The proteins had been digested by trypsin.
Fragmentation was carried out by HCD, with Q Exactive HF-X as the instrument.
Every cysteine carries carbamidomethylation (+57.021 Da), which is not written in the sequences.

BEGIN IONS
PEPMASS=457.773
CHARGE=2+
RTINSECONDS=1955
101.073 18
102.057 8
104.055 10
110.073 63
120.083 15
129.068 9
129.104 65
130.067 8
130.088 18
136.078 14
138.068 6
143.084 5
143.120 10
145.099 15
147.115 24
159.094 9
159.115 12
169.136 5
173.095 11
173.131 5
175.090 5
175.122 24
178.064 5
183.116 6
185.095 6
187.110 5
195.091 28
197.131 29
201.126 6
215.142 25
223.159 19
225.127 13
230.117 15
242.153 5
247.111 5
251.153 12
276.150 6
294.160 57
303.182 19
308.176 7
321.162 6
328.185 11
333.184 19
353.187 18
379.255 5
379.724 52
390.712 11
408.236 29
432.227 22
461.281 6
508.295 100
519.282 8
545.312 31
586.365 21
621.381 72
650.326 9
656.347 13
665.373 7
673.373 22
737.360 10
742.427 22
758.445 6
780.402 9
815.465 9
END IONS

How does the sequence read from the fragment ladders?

The neutral mass of the precursor (m/z 457.773, 2+) is 913.531 Da.

y-ion ladder, read starting at the C-terminus, from H2O plus a proton (19.018):
y1 175.122: +156.104 = R
y(n) 508.295: +333.173 = an unread stretch
y(n) 621.381: +113.086 = L/I
y(n) 758.445: +137.064 = H
y(n) 815.465: +57.020 = G
Taking the last y ion from MH+ leaves 99.07 = V

Reading, N- to C-terminus: VGHL[333.173]R (unresolved stretches are given as masses). Leu and Ile weigh the same, so both are written L.

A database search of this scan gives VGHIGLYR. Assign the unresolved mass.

The gap of 333.173 is GLY, calculated 333.169.
Calculated mass 913.513 Da; observed 913.531 Da.

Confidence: 99%
Matched peaks:
  110.073 immonium H
  129.104 a2
  136.078 immonium Y
  175.122 y1
  195.091 internal-GH
  223.159 internal-HI-CO
  251.153 internal-HI
  276.150 b3-H2O
  294.160 b3
  308.176 internal-GHI
  321.162 y2-NH3
  379.724 y6^2+
  408.236 y7^2+
  508.295 y4
  621.381 y5
  758.445 y6
  815.465 y7